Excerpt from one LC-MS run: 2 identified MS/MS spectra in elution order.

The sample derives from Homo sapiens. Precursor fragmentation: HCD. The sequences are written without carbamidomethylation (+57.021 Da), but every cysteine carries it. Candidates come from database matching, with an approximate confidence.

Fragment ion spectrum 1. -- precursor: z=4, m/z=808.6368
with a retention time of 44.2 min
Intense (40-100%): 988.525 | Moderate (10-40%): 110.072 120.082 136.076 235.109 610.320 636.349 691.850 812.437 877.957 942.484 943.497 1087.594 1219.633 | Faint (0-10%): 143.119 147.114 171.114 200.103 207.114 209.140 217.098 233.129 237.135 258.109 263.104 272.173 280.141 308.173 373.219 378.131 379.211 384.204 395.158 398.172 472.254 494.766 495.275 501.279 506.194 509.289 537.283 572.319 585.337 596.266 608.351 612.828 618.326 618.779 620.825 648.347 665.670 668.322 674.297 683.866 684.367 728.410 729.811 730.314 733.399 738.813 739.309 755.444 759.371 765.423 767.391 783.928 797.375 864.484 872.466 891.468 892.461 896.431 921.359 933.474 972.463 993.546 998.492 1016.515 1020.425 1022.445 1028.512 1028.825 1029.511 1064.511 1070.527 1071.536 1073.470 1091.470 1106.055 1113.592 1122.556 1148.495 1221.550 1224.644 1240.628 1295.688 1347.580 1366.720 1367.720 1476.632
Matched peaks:
272.173,y2
373.219,y3
501.279,y4
572.319,y5
728.410,y7
891.468,y8
988.525,y9
494.766,y9^2
1087.594,y10
1224.644,y11
612.828,y11^2
1295.688,y12
648.347,y12^2
1366.720,y13
683.866,y13^2
733.399,y14^2
783.928,y15^2
812.437,y16^2
877.957,y17^2
942.484,y18^2
1070.527,y21^2
1106.055,y22^2
263.104,b2
378.131,b3
506.194,b4
921.359,b7
1020.425,b8
1091.470,b9
1148.495,b10
1347.580,b12
674.297,b12^2
1476.632,b13
738.813,b13^2
933.474,y18-18^2
1073.470,b9-18
729.811,b13-18^2
730.314,b13-17^2
235.109,a2
143.119,VA-28 internal
171.114,VA internal
200.103,AQ internal
209.140,HV-28 internal
237.135,HV internal
258.109,QE internal
280.141,AAH internal
308.173,HVA internal
379.211,VAAH internal
384.204,FHV internal
110.072,imm H
120.082,imm F
136.076,imm Y
684.367,y13^2 13C
739.309,b13^2 13C
1367.720,y13 13C
Matches: {"FDDQMFHVAGAQEMGTVAAHVPYGVAQTPR selected as M+1": "90%"}
Chemical formula: C142H212N40O43S2
Monoisotopic mass: 3229.5073 Da
Organism: Homo sapiens
Measured neutral mass: 3230.518 Da (M+1 peak)

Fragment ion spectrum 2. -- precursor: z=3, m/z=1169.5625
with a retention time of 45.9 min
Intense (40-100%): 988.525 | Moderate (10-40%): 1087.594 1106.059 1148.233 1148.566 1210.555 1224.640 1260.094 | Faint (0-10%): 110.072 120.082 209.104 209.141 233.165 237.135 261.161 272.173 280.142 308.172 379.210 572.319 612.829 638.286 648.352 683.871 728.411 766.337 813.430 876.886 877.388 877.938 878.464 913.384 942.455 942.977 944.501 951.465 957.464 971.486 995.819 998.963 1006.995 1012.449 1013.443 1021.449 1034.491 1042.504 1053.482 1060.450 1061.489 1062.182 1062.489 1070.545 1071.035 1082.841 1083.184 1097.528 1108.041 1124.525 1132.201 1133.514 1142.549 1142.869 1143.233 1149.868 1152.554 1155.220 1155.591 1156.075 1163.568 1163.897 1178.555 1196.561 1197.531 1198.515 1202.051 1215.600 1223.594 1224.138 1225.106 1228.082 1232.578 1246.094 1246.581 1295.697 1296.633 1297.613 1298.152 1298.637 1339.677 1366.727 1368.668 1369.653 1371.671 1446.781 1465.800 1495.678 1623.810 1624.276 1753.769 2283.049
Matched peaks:
272.173,y2
572.319,y5
728.411,y7
988.525,y9
1087.594,y10
1224.640,y11
612.829,y11^2
1295.697,y12
648.352,y12^2
1366.727,y13
683.871,y13^2
1465.800,y14
1070.545,y21^2
1106.059,y22^2
1155.591,y23^2
1224.138,y24^2
261.161,b2
638.286,b5
766.337,b6
913.384,b7
1060.450,b8
1495.678,b13
876.886,b15^2
1021.449,b18^2
2283.049,b21
1210.555,b22^2
1260.094,b23^2
971.486,y9-17
1215.600,y24-17^2
1232.578,b10-64
1012.449,b18-18^2
1133.514,b21-17^2
1202.051,b22-17^2
233.165,a2
1148.233,p-64^3
1163.568,p-18^3
1163.897,p-17^3
209.104,AH internal
209.141,HV-28 internal
237.135,HV internal
280.142,AAH internal
308.172,HVA internal
379.210,VAAH internal
110.072,imm H
120.082,imm F
877.388,b15^2 13C
1148.566,p-64^3 13C
Matches: {"IFFDDQM(+15.99)FHVAGAQEMGTVAAHVPYGVAQTPR": "99%"}
Chemical formula: C157H232N42O46S2
Monoisotopic mass: 3505.6547 Da
Organism: Homo sapiens
Measured neutral mass: 3505.666 Da